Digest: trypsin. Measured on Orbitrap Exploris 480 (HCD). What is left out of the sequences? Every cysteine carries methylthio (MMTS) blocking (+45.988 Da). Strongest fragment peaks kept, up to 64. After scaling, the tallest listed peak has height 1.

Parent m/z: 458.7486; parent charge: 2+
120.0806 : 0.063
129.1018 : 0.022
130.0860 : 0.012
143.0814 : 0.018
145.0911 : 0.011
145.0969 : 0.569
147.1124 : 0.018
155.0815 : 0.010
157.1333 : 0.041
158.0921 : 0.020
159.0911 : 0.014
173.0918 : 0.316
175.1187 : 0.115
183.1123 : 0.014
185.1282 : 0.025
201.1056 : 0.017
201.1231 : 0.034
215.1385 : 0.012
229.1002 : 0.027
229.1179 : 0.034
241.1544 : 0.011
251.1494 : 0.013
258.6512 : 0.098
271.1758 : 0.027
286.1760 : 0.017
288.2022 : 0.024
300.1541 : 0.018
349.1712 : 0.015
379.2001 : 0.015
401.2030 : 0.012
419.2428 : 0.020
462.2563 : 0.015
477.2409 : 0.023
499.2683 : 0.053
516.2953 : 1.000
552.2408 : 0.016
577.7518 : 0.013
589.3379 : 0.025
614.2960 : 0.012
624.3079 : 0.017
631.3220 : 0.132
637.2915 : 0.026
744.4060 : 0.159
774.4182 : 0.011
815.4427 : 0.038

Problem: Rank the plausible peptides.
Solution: {"TALDPMLR": "secure, 99%"}

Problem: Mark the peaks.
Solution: 145.0969 [a2] | 155.0815 [b2-H2O] | 157.1333 [internal AL-CO] | 158.0921 [y1-NH3] | 173.0918 [b2] | 175.1187 [y1] | 185.1282 [internal AL] | 201.1056 [internal PM-CO] | 201.1231 [internal LD-CO] | 229.1002 [internal PM] | 229.1179 [internal LD] | 258.6512 [y4++] | 271.1758 [y2-NH3] | 286.1760 [b3] | 288.2022 [y2] | 300.1541 [internal ALD] | 401.2030 [b4] | 419.2428 [y3] | 499.2683 [y4-NH3] | 516.2953 [y4] | 614.2960 [y5-NH3] | 631.3220 [y5] | 744.4060 [y6] | 815.4427 [y7]

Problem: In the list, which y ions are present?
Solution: y1, y2, y3, y4, y5, y6 and y7.

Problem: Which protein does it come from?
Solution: Protein SCAR (AXG93_3943s1200, A0A176WCT8), residues 1271 to 1278 (not unique: other genes encoding it, 1).

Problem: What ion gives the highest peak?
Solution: At m/z 516.2953 the ion is y4, which denotes the last 4 residues (PMLR), charge 1+.